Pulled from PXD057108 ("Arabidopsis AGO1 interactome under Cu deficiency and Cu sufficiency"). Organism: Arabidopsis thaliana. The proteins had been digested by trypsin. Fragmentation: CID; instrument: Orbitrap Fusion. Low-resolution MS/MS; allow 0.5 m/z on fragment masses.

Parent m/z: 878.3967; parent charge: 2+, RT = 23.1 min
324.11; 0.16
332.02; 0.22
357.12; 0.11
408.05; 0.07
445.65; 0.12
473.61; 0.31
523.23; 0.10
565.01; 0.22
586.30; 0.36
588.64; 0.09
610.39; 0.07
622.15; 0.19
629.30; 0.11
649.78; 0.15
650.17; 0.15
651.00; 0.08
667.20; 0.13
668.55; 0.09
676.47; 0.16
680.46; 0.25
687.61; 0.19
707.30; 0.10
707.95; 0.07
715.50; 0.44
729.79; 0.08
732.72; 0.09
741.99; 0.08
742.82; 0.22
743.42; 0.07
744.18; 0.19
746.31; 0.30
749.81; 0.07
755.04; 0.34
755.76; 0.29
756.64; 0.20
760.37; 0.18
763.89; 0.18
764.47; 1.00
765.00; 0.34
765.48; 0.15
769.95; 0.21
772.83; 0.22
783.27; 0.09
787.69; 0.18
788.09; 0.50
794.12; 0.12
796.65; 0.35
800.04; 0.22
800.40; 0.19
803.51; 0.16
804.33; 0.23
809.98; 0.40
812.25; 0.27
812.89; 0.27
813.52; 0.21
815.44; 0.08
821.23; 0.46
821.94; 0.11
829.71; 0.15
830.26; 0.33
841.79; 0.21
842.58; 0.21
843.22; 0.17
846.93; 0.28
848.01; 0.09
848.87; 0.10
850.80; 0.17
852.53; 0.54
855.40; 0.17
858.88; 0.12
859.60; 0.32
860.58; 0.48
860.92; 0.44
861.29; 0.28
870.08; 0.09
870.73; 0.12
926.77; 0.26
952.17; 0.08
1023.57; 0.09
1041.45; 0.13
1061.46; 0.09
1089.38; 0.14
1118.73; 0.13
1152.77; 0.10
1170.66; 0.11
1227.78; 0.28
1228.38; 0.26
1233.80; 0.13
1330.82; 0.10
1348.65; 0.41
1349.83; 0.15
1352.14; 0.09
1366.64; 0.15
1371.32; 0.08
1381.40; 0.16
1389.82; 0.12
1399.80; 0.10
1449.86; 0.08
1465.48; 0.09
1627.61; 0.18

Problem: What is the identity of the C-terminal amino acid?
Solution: Lysine (K).

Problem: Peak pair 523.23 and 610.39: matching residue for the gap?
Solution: Taking the difference yields 87.16, in agreement with serine (S), residue mass 87.03.

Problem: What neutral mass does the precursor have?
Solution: The expression (m/z − 1.00728) × 2 evaluates to 1754.779 Da.

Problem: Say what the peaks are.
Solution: 408.05 -> y4, 523.23 -> y5, 610.39 -> y6, 667.20 -> y7, 830.26 -> y8, 1041.45 -> y10, 1170.66 -> y11, 1399.80 -> y13, 357.12 -> b3, 586.30 -> b5, 715.50 -> b6, 1089.38 -> b9, 1233.80 -> b11, 1348.65 -> b12, 1349.83 -> b12 isotope

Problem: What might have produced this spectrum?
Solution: SLRNDEPNYGSDSSSK (99%)

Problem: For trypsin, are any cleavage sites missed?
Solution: Missed cleavages: 1; C-terminal to R3.

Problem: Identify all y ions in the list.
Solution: y4, y5, y6, y7, y8, y10, y11 and y13.

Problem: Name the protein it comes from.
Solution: AT4G01090 protein (At4g01090, Q9M155), residues 45 to 60 (shared; other genes: 3).

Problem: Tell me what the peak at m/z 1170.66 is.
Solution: Ion: y11. m/z: 1170.66. Corresponds to the last 11 residues (EPNYGSDSSSK), charge 1+.